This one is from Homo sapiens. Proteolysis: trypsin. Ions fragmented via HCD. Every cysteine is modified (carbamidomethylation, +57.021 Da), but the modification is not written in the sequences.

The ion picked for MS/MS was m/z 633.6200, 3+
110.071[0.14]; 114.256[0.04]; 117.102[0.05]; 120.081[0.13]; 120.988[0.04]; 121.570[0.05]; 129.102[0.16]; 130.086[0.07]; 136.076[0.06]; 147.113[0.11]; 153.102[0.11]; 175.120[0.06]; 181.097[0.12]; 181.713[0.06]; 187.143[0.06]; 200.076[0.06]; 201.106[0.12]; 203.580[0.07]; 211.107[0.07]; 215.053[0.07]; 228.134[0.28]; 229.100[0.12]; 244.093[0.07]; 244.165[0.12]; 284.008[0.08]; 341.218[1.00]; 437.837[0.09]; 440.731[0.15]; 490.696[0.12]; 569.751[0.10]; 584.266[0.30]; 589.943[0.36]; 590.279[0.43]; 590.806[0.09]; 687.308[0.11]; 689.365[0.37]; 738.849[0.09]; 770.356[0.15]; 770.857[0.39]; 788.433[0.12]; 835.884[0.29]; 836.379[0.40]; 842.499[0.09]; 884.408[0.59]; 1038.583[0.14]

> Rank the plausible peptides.
MPMENENHQVFSNPPK
How sure: firm

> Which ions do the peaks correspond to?
ion	m/z
H immonium	110.071
F immonium	120.081
y1-H2O+	129.102
y1-NH3+	130.086
y1+	147.113
a2+	201.106
y4++	228.134
b2+	229.100
EN internal	244.093
y2+	244.165
y3+	341.218
y15+++	589.943
y15+++ iso1	590.279
y6+	689.365
y13++	770.356
y7+	788.433
y14++	835.884
y14++ iso1	836.379
y15++	884.408